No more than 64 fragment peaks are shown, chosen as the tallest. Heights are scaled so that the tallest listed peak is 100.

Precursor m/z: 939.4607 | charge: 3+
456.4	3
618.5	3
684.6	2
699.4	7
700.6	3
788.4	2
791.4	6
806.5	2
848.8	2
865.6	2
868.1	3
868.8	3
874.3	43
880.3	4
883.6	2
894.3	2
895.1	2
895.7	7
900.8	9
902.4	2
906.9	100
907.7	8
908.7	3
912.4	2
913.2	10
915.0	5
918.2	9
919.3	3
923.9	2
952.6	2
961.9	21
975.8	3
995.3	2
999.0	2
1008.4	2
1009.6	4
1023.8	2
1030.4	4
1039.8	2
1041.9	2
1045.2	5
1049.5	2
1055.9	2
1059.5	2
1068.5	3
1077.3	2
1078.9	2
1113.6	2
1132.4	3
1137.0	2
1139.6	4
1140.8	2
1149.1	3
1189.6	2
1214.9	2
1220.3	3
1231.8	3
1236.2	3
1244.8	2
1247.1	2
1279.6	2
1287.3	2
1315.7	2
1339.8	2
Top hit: (+229.16)-S(+79.97)LMSS(+79.97)PEDLTK(+229.16)DFEELK(+229.16) (confidence 0.50); else (+229.16)-SLMS(+79.97)S(+79.97)PEDLTK(+229.16)DFEELK(+229.16) (confidence 0.30); else (+229.16)-S(+79.97)LMS(+79.97)SPEDLTK(+229.16)DFEELK(+229.16) (confidence 0.05); else (+229.16)-S(+79.97)LMSSPEDLT(+79.97)K(+229.16)DFEELK(+229.16) (confidence 0.05)
The peaks do not settle the modification site.
Protein: Microtubule-associated protein 1B (Map1b, P14873)
Organism: Mus musculus
Precursor neutral mass: 2815.360 Da
Ions assigned, taking the likeliest candidate:
ion	m/z
y3	618.5
y10²⁺	848.8
p-H3PO4³⁺	906.9
y11²⁺ or b12-H3PO4²⁺	913.2
y12²⁺ or b12²⁺	961.9
y6	1009.6
y13²⁺	1045.2

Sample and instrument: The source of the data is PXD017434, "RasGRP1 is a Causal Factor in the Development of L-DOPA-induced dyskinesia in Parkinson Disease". Source species: Mus musculus. Sample details: material: striatum; treatment: L-DOPA; extract: phosphopeptide enrichment (Fe-NTA). Cleaved with trypsin. Instrument and fragmentation method: Orbitrap Fusion, CID. Low-resolution MS/MS; allow 0.5 m/z on fragment masses.